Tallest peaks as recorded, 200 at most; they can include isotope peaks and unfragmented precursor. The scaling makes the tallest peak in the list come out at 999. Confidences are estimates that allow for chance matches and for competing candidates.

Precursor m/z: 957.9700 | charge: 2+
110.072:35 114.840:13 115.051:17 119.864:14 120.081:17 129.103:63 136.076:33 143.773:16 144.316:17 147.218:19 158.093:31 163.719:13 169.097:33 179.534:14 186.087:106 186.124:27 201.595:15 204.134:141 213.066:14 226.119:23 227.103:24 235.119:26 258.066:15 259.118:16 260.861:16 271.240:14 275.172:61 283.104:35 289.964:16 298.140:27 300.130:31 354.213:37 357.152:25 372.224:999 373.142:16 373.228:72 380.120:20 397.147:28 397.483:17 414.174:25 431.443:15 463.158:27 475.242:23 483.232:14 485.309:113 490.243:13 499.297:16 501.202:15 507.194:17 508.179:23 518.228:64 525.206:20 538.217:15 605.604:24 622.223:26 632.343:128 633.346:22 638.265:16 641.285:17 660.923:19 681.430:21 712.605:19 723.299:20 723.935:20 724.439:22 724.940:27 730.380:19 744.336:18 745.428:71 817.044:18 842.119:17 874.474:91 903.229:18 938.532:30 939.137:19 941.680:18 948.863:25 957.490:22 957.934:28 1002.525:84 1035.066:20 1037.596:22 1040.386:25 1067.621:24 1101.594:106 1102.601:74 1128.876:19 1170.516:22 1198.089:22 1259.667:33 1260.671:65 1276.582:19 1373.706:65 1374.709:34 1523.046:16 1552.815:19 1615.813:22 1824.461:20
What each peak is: y2 +GK (204.134), y3 +A (275.172), y4 +P (372.224), y5 +I (485.309), y6 +M(+15.99) (632.343), y7 +I (745.428), y8 +E (874.474), y9 +Q (1002.525), y10 +V (1101.594), y12 +GT (1259.667), y13 +N (1373.706), y16 +GGQ (1615.813), b2 +NA (186.087), b3 +N (300.130), b4 +G (357.152), b5 +G (414.174), b12 (1170.516), y1-H2O (129.103), y2-H2O (186.124), y4-H2O (354.213), y7-CH4SO (681.430), y9-CH4SO (938.532), y10-CH4SO (1037.596), b3-NH3 (283.104), b5-NH3 (397.147), b6-NH3 (525.206), b7-H2O (638.265), a2 (158.093), internal GG (115.051), internal PA (169.097), internal PAG (226.119), internal QEIM(+15.99) (518.228), y4+i (373.228), y6+i (633.346), y10+i (1102.601), y13+i (1374.709)
Peptide: NANGGQNGTVQEIM(+15.99)IPAGK, probability 99%
Calculated monoisotopic mass: 1913.9265 Da; Error: -0.6 ppm; Bonds covered: 15 of 18; Source protein: Far upstream element-binding protein 2 (KHSRP, Q92945); Precursor neutral mass: 1913.925 Da; Stretches of unproven order: N1-A2, G8-T9, G18-K19

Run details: The sample comes from Homo sapiens. Conditions of this sample: strain: HEK293; material: cells; fraction: 06. Fragmentation was done with HCD.